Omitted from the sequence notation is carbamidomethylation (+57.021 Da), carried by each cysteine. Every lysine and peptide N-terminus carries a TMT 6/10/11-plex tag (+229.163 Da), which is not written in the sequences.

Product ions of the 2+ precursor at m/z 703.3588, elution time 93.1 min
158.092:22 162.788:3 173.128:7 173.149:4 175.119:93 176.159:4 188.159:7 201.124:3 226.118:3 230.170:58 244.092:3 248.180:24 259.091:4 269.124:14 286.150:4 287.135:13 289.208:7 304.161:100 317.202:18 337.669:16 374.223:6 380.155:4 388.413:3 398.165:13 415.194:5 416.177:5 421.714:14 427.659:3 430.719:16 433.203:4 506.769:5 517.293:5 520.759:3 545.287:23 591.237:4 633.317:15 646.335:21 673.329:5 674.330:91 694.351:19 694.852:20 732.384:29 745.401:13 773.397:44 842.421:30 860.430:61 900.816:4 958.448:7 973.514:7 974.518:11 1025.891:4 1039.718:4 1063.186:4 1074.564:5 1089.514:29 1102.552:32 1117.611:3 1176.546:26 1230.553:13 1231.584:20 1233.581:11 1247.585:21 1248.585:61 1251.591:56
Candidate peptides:
- SGGNEVSIEER | 99%
Mods: only the fixed ones
Monoisotopic mass: 1404.7048 Da
Bond coverage: 9 of 10
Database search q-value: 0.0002
Taxon: Homo sapiens
Residues the ladder does not order: G3-N4
What each peak is:
158.092 22 y1-NH3+
162.788 3 unknown
173.128 7 internal SI-CO
173.149 4 unknown
175.119 93 y1+
176.159 4 unknown
188.159 7 unknown
201.124 3 internal SI
226.118 3 unknown
230.170 58 whole tag
244.092 3 internal NE
248.180 24 unknown
259.091 4 internal EE
269.124 14 unknown
286.150 4 y2-H2O+
287.135 13 y2-NH3+
289.208 7 a1+
304.161 100 y2+
317.202 18 b1+
337.669 16 unknown
374.223 6 b2+
380.155 4 unknown
388.413 3 unknown
398.165 13 unknown
415.194 5 y3-H2O+
416.177 5 y3-NH3+
421.714 14 unknown
427.659 3 unknown
430.719 16 unknown
433.203 4 y3+
506.769 5 unknown
517.293 5 a4+
520.759 3 unknown
545.287 23 b4+
591.237 4 unknown
633.317 15 y5+
646.335 21 a5+
673.329 5 unknown
674.330 91 b5+
694.351 19 parent-H2O++
694.852 20 parent-NH3++
732.384 29 y6+
745.401 13 a6+
773.397 44 b6+
842.421 30 b7-H2O+
860.430 61 b7+
900.816 4 unknown
958.448 7 y8-NH3+
973.514 7 b8+
974.518 11 unknown
1025.891 4 unknown
1039.718 4 unknown
1063.186 4 unknown
1074.564 5 a9+
1089.514 29 y10+
1102.552 32 b9+
1117.611 3 unknown
1176.546 26 unknown
1230.553 13 unknown
1231.584 20 unknown
1233.581 11 unknown
1247.585 21 unknown
1248.585 61 unknown
1251.591 56 unknown

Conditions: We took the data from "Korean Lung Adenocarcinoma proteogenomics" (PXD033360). The origin of the sample is Homo sapiens. Sample details: material: lung tissue; clinical group: never-smoker lung adenocarcinoma without EGFR or ALK alteration; extract: tryptic peptides, high-pH reversed-phase fraction, global proteome; fraction: 24. Peptides were produced with trypsin as the protease. Note that the data were acquired on Q Exactive with HCD fragmentation.